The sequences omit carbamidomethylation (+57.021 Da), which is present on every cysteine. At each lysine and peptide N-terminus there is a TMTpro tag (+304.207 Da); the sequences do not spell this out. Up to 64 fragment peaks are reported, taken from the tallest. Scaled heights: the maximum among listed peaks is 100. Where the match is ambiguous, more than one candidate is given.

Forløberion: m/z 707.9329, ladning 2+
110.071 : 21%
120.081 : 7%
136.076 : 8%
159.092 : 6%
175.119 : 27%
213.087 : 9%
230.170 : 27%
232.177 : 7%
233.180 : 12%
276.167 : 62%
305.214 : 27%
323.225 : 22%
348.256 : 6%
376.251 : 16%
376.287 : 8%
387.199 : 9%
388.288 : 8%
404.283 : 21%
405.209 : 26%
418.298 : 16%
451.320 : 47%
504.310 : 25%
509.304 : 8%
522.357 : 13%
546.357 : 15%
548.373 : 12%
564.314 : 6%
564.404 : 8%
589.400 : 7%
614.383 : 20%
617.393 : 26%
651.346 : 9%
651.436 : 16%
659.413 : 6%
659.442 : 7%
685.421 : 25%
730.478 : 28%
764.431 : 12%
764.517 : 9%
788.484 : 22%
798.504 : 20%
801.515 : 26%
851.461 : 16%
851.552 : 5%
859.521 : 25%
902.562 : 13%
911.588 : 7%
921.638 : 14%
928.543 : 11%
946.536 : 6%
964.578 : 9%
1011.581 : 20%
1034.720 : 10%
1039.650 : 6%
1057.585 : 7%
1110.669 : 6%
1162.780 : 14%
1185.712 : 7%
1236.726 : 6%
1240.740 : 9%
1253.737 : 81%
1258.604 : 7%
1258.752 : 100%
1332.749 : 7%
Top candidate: VCSLSLK, confident, 99%
PTMs: only the fixed ones
Monoisotopic mass: 1413.8511 Da
Mass error: +0.1 ppm
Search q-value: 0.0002
From protein: Ecotropic viral integration site 5 (Evi5, A0A8I5ZM01)
Location: 703-709
Precursor neutral mass: 1413.851 Da
Interpreted peaks: {"305.214": "tag ion", "376.287": "a1", "404.283": "b1", "451.320": "y1", "564.314": "b2", "564.404": "y2", "651.346": "b3", "651.436": "y3", "764.431": "b4", "764.517": "y4", "851.461": "b5", "851.552": "y5", "946.536": "b6-H2O", "1011.581": "y6"}

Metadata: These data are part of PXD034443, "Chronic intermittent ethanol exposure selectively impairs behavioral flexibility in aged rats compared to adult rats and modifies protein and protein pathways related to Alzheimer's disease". Source organism: Rattus norvegicus. Conditions of this sample: material: hippocampus; time: young adult (8 weeks old at start); tmt mix: ethanol gavage and water gavage rats; fraction: 17. The protease here was trypsin. The mass spectrometer was Q Exactive HF.